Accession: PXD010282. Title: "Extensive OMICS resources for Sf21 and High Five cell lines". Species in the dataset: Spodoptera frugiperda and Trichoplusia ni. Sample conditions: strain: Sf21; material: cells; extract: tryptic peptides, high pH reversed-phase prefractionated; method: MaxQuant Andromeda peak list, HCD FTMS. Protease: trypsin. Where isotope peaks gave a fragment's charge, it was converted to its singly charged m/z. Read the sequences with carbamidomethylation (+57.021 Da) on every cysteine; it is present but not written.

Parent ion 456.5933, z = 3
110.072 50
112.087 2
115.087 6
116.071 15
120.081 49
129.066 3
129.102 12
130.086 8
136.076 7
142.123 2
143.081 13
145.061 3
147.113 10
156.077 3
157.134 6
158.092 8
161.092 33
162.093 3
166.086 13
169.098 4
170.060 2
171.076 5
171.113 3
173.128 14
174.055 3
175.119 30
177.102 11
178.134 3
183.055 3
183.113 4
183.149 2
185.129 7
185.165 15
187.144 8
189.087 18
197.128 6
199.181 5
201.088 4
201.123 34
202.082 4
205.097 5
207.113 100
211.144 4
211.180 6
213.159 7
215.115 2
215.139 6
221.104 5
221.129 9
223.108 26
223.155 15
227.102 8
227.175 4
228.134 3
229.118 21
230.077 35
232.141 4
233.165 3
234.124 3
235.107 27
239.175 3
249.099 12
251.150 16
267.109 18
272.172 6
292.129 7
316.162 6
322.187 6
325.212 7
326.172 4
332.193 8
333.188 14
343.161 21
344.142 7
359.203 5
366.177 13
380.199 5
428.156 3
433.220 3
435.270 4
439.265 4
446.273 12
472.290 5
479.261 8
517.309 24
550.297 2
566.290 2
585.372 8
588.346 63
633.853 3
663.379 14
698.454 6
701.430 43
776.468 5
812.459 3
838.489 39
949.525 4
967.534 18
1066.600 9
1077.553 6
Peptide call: TSLVEHLAAITGR (99%)
Mods: none
Calculated monoisotopic mass: 1366.7569 Da
Share of listed intensity explained: 36%
Bonds covered: 11 of 12
Precursor neutral mass: 1366.758 Da
What each peak is:
y(6)+ 588.346
immonium H 110.072
y(7)+ 701.430
y(8)+ 838.489
a(2)+ 161.092
y(1)+ 175.119
y(5)+ 517.309
y(9)+ 967.534
b(2)+ 189.087
y(3)+ 333.188
int. VEH 366.177
y(4)+ 446.273
y(10)+ 1066.600
int. LVEH 479.261
y(1)-NH3+ 158.092
int. HLA 322.187
y(3)-NH3+ 316.162
b(2)-H2O+ 171.076
y(9)-H2O+ 949.525
y(2)+ 232.141
a(2)+ isotope 162.093
immonium R-NH3 112.087
y(2)-NH3+ 215.115